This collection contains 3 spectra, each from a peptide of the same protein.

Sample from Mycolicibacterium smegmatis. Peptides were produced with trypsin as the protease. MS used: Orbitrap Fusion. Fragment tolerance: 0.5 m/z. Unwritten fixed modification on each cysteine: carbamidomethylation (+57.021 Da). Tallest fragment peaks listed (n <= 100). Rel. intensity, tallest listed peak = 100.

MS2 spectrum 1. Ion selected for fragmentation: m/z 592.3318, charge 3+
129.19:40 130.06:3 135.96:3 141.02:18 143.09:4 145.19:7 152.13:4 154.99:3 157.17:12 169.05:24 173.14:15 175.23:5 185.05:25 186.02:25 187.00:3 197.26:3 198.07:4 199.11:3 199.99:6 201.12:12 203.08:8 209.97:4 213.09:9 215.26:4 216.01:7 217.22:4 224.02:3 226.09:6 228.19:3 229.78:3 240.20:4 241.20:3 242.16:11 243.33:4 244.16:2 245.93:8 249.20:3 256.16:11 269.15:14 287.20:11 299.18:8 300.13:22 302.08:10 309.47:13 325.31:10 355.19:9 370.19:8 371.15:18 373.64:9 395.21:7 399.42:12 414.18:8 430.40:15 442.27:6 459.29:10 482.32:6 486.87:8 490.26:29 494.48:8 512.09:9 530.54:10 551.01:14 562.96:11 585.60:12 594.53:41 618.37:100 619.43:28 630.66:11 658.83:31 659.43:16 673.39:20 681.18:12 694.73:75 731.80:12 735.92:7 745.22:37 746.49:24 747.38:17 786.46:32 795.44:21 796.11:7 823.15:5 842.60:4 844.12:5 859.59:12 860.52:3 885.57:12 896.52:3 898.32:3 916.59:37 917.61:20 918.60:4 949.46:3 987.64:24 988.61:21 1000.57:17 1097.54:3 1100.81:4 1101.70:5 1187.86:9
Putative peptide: ANTTAESLAGLKPAFRK
Confidence in the match: 99%
Other contenders: -
Peak assignments: {"129.19": "y1-18", "152.13": "y2^2", "169.05": "b2-17", "269.15": "b3-18", "287.20": "b3", "370.19": "b4-18", "371.15": "b4-17", "430.40": "b9^2 or y7^2", "442.27": "b5-17", "494.48": "y9^2", "551.01": "y10^2", "594.53": "y11^2", "618.37": "y5", "619.43": "y5 isotope", "658.83": "y12^2", "694.73": "y13^2", "745.22": "y14^2", "746.49": "y6", "786.46": "y15-18^2", "795.44": "y15^2", "859.59": "y7", "860.52": "y7 isotope", "916.59": "y8", "917.61": "y8 isotope", "987.64": "y9", "1100.81": "y10", "1187.86": "y11"}

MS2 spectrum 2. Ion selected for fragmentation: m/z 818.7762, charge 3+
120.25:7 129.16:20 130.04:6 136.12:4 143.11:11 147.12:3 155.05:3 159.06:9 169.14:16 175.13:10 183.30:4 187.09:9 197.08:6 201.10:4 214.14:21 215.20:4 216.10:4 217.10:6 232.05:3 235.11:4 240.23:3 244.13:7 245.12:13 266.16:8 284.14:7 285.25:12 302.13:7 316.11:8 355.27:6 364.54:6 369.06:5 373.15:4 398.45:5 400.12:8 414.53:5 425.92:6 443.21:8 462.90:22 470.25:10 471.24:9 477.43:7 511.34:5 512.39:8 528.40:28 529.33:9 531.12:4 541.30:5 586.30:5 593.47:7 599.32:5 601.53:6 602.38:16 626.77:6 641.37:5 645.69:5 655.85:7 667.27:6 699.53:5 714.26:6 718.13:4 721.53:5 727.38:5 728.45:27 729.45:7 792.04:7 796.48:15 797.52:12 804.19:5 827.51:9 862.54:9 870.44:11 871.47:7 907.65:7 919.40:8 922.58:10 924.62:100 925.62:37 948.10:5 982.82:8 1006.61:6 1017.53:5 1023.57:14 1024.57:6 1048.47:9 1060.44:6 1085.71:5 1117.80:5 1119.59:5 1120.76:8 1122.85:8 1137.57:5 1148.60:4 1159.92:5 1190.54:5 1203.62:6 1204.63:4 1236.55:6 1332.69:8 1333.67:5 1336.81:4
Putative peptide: AAAAWKDGVFADEVVPVSIPQRK
Confidence in the match: 99%
Other contenders: -
Peak assignments: {"120.25": "imm(F)", "129.16": "y1-18", "143.11": "b2", "147.12": "y1", "159.06": "imm(W)", "214.14": "b3", "285.25": "b4 or y2-18", "443.21": "a5", "462.90": "y8^2", "511.34": "y4-17", "512.39": "y9^2", "528.40": "y4", "529.33": "y4 isotope", "599.32": "b6", "602.38": "b12^2", "641.37": "y5", "728.45": "y6", "729.45": "y6 isotope", "827.51": "y7", "870.44": "b9", "871.47": "b9 isotope", "924.62": "y8", "925.62": "y8 isotope", "1006.61": "y9-17", "1017.53": "b10", "1023.57": "y9", "1024.57": "y9 isotope", "1085.71": "y19^2", "1122.85": "y10", "1203.62": "b12", "1204.63": "b12 isotope", "1332.69": "b13", "1333.67": "b13 isotope"}

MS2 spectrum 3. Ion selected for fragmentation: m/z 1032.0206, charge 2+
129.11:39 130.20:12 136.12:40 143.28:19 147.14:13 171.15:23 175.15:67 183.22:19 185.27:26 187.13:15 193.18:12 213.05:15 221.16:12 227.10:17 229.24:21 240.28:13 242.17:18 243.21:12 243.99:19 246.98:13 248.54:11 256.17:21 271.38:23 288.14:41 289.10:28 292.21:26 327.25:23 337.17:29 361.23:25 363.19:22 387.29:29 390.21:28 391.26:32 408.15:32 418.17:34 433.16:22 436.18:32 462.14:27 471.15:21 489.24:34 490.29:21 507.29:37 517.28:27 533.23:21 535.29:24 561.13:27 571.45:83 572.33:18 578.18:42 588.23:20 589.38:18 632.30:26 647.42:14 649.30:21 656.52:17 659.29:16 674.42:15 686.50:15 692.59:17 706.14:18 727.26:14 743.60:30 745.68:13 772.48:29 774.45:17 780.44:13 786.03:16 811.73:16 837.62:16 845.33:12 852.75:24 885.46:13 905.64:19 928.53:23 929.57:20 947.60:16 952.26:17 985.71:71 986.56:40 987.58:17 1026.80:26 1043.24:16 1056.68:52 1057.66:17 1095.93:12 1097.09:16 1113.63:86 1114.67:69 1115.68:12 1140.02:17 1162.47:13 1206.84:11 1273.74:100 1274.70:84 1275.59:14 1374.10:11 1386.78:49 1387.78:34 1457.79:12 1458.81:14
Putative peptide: GSGYAVAALCGAGGQGDALVLR
Confidence in the match: 99%
Other contenders: -
Peak assignments: {"136.12": "imm(Y)", "175.15": "y1", "288.14": "y2", "337.17": "a4", "387.29": "y3", "408.15": "a5", "418.17": "b5-18", "436.18": "b5", "507.29": "a6", "517.28": "b6-18", "535.29": "b6", "571.45": "y5", "572.33": "y5 isotope", "588.23": "b7-18", "649.30": "a8", "659.29": "b8-18", "686.50": "y6", "743.60": "y7", "772.48": "b9-18", "928.53": "y9", "985.71": "y10", "986.56": "y10 isotope", "1056.68": "y11", "1057.66": "y11 isotope", "1113.63": "y12", "1114.67": "y12 isotope", "1273.74": "y13", "1274.70": "y13 isotope", "1386.78": "y14", "1387.78": "y14 isotope", "1457.79": "y15"}

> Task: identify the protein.
Probable acetyl-CoA acetyltransferase (MSMEG_4920, A0R1Y7).

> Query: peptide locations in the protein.
AAAAWKDGVFADEVVPVSIPQRK (182-204), ANTTAESLAGLKPAFRK (218-234), GSGYAVAALCGAGGQGDALVLR (366-387).

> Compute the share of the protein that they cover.
In residues: 62 of 388, or 16%.